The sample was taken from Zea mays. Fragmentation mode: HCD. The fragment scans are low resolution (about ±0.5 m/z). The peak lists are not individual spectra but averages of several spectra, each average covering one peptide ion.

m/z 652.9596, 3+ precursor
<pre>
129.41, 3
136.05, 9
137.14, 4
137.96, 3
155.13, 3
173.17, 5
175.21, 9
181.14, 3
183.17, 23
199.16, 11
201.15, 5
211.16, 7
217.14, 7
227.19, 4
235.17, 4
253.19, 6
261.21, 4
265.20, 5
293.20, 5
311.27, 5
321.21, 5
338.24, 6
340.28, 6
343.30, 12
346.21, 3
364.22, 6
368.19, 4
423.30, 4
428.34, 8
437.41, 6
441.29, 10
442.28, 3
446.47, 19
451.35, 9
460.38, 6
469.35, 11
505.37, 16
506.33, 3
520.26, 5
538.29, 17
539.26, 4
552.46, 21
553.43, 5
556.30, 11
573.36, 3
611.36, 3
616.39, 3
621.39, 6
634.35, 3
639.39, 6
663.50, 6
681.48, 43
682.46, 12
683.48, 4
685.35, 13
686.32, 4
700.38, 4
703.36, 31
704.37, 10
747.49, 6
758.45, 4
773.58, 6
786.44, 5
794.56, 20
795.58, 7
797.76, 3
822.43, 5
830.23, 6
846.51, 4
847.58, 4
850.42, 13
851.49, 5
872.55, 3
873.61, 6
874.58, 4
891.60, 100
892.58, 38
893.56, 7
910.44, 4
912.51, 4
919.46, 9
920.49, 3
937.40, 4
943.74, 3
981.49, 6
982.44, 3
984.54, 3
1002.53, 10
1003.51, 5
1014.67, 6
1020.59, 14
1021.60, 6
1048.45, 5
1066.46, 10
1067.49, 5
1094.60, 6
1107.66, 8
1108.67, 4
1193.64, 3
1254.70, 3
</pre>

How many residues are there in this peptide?
16 residues.

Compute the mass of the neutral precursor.
1955.857 Da, which is the difference m/z − 1.00728 multiplied by 3.

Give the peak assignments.
imm(Y) 136.05, y1+ 175.21, b2+ 253.19, y2-NH3+ 321.21, y2+ 338.24, a3+ 340.28, b3+ 368.19, a4+ 441.29, y7++ 446.47, y3+ 451.35, b4+ or b8++ 469.35, b5-H2O+ 538.29, b5-H2O+ 13C 539.26, y4+ 552.46, y4+ 13C 553.43, b5+ 556.30, y5+ 681.48, y5+ 13C 682.46, b6-H2O+ 685.35, b6-H2O+ 13C 686.32, b6+ or b12++ 703.36, y6+ 794.56, b7+ 850.42, b7+ 13C 851.49, y7-H2O+ 873.61, y7+ 891.60, y7+ 13C 892.58, b8-H2O+ 919.46, b8-H2O+ 13C 920.49, b8+ 937.40, y8+ 1020.59, y8+ 13C 1021.60, b9-H2O+ 1048.45, b9+ 1066.46, b9+ 13C 1067.49, y9+ 1107.66, y9+ 13C 1108.67, y10+ 1254.70

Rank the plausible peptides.
HDDTSM(ox)FSEPIETIYR (confident)

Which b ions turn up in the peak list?
b2, b3, b5, b7, b8 and b9.

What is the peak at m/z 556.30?
m/z 556.30 represents b5+, namely the first 5 residues (HDDTS), charge 1+.

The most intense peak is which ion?
The signal at m/z 891.60 is annotated y7+: the last 7 residues (PIETIYR), charge 1+.

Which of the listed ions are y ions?
y1, y2, y3, y4, y5, y6, y7, y8, y9 and y10.